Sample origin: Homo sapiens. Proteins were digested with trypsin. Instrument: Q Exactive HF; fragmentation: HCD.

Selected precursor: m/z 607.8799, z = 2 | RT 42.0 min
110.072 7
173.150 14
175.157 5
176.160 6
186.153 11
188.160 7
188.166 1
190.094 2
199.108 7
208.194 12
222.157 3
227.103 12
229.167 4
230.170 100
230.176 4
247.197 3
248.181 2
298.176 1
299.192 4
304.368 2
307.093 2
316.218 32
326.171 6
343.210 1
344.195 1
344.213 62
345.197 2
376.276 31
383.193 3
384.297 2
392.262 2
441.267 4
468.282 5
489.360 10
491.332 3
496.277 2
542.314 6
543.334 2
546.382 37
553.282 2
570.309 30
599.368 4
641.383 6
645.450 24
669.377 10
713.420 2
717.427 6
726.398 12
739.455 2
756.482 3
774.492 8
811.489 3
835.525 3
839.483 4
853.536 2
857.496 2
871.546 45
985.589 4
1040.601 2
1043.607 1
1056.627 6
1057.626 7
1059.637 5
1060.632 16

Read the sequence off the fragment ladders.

Neutral mass 1213.745 Da (precursor m/z 607.8799, 2+).

In the y series, reading runs from the C-terminus and begins at water plus a proton (19.018):
y1 376.276: +357.258 = K(+229.16)
y2 489.360: +113.084 = L/I
y3 546.382: +57.022 = G
y4 645.450: +99.068 = V
y5 774.492: +129.042 = E
y6 871.546: +97.054 = P
Intact peptide (MH+) less the final y ion: 343.21 = N with the terminal +229.16

The b series is read from the N-terminus and starts from a proton (1.007):
b1 344.213: +343.206 = N with the terminal +229.16
b2 441.267: +97.054 = P
b3 570.309: +129.042 = E
b4 669.377: +99.068 = V
b5 726.398: +57.021 = G
b6 839.483: +113.085 = L/I
From the last b ion to the whole peptide (MH+ - H2O): 357.26 = K(+229.16)

Calculated mass 1213.744 Da; matched peptide [TMT6plex]-NPEVGLK[TMT6plex]. The ladders do not distinguish L from I.

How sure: 0.99
Marked peaks:
mz,ion
376.276,y1
489.360,y2
546.382,y3
645.450,y4
774.492,y5
871.546,y6
344.213,b1
441.267,b2
570.309,b3
669.377,b4
726.398,b5
839.483,b6
756.482,y5-H2O
853.536,y6-H2O
553.282,b3-NH3
316.218,a1
542.314,a3
641.383,a4
811.489,a6
599.368,precursor-NH3++
199.108,internal PE-CO
227.103,internal PE
326.171,internal PEV
383.193,internal PEVG
496.277,internal PEVGL
230.170,cleaved tag